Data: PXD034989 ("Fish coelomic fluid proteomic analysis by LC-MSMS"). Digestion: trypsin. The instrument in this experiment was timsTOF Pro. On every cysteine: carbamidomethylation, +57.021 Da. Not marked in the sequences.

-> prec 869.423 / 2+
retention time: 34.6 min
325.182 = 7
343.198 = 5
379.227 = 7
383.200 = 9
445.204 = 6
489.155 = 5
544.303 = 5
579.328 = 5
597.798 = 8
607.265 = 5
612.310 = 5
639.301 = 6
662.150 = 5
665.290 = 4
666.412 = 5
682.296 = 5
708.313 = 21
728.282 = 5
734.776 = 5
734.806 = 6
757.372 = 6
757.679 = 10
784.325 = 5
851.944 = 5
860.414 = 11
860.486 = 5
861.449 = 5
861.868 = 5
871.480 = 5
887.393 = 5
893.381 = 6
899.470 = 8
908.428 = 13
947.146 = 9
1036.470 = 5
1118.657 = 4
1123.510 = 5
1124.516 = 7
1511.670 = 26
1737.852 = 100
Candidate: LLSTEASQSLTYHCK [very high]
Chemical formula: C74H120N20O26S
Calculated monoisotopic mass: 1736.8403 Da
Intensity explained: 51%
Bonds covered: 7 of 14
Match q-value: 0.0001
Peak labels: prec 1737.852, y13 1511.670, y5 708.313, y7 908.428, prec-H2O++ 860.414, y4 607.265, b5 544.303, y8 1036.470, y9 1123.510